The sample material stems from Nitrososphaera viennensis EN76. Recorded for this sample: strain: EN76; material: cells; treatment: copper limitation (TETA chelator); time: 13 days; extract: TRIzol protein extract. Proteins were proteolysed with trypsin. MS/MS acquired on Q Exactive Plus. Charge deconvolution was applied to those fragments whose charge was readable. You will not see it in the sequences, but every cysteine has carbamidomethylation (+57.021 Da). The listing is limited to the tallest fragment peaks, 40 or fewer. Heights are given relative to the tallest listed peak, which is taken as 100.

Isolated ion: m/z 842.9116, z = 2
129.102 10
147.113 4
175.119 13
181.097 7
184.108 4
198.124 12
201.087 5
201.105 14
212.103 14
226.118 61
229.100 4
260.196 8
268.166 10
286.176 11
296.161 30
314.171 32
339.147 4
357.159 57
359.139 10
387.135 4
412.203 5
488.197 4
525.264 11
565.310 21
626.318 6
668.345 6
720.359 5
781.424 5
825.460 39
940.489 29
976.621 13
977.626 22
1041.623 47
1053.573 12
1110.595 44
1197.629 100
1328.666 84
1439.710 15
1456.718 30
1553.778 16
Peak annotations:
m/z 175.119: y1
m/z 565.310: y4
m/z 825.460: y6
m/z 940.489: y7
m/z 1053.573: y8
m/z 1110.595: y9
m/z 1197.629: y10
m/z 1328.666: y11
m/z 1456.718: y12
m/z 1553.778: y13
m/z 229.100: b2
m/z 357.159: b3
m/z 488.197: b4
m/z 1439.710: y12-NH3
m/z 720.359: y12-NH3²⁺
m/z 339.147: b3-H2O
m/z 201.105: a2
m/z 198.124: int(PQ-CO)
m/z 226.118: int(PQ)
Candidate sequences:
1. MPQMSGLDFIYNIR	99%
Modified residues: none | Chemical formula: C75H117N19O21S2 | Calculated mass: 1683.8113 Da | Matched intensity: 68% | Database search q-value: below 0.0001 | Protein match: Putative signal transduction response regulator, receiver domain (NVIE_007410, A0A060HP48) | Residues: 66-79 | Precursor neutral mass: 1683.809 Da